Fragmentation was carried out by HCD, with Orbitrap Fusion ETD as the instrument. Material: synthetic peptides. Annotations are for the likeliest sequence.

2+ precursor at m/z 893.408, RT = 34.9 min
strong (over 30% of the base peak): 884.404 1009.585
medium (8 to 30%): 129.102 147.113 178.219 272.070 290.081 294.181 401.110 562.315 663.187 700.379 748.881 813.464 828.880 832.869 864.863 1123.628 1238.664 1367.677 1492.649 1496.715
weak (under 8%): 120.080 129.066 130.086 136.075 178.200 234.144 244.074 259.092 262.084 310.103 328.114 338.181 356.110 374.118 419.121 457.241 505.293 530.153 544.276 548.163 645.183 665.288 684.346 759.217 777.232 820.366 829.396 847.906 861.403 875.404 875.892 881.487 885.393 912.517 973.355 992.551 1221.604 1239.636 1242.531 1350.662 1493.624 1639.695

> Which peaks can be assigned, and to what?
  147.11 y1 +K
  294.18 y2 +F
  457.24 y3 +Y
  544.28 y4 +S
  700.38 y5 +R
  813.46 y6 +I
  912.52 y7 +V
  1009.59 y8 +P
  505.29 y8++
  1123.63 y9 +N
  562.32 y9++
  1238.66 y10 +D
  1367.68 y11 +E
  684.35 y11++
  1496.72 y12 +E
  748.88 y12++
  828.88 y13++ +C(+57.02)
  290.08 b2 +EC(+57.02)
  419.12 b3 +E
  548.16 b4 +E
  663.19 b5 +D
  777.23 b6 +N
  973.36 b8 +PV
  1242.53 b10 +IR
  665.29 b11++ +S
  1492.65 b12 +Y
  1639.70 b13 +F
  820.37 b13++
  129.10 y1-H2O
  130.09 y1-NH3
  992.55 y8-NH3
  1221.60 y10-NH3
  1350.66 y11-NH3
  272.07 b2-H2O
  401.11 b3-H2O
  530.15 b4-H2O
  645.18 b5-H2O
  759.22 b6-H2O
  262.08 a2
  884.40 prec-H2O++
  259.09 EE internal
  356.11 EED-H2O internal
  374.12 EED internal
  120.08 Imm-F
  136.08 Imm-Y

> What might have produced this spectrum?
EC(+57.02)EEDNPVIRSYFK
How sure: almost certain

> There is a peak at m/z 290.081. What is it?
What appears at m/z 290.081 is b2, namely the first 2 residues (EC), charge 1+.

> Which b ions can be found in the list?
b2, b3, b4, b5, b6, b8, b10, b11, b12 and b13.